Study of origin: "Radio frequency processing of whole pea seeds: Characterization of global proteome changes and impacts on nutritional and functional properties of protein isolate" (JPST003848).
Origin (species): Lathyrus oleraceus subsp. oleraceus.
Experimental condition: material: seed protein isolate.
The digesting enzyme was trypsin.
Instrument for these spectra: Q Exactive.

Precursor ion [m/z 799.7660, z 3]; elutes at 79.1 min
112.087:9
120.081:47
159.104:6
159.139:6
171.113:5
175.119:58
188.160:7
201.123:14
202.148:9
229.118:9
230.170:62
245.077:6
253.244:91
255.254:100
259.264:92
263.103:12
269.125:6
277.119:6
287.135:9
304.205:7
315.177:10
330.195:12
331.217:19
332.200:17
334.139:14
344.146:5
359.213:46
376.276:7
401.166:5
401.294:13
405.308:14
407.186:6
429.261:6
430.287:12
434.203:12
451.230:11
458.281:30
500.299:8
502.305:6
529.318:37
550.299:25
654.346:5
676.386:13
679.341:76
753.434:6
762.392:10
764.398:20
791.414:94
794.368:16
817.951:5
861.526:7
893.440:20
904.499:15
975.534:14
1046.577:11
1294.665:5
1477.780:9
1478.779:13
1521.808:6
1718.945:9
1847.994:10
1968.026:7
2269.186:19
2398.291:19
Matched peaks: 175.119: y1, 451.230: y3, 550.299: y4, 679.341: y5, 794.368: y6, 359.213: b1, 458.281: b2, 529.318: b3, 676.386: b4, 791.414: b5, 904.499: b6, 975.534: b7, 1046.577: b8, 1718.945: b12, 1847.994: b13, 287.135: y2-NH3, 434.203: y3-NH3, 331.217: a1, 430.287: a2, 171.113: int. VA, 201.123: int. DI-CO, 229.118: int. DI, 245.077: int. DE, 263.103: int. FD, 277.119: int. FE, 334.139: int. AFD, 344.146: int. DEV, 112.087: immonium R-NH3, 120.081: immonium F, 230.170: cleaved tag
Interpretation: [TMT6plex]-EVAFDIAAEK[TMT6plex]ADEVFER, probability 75%; or anything else, probability 25%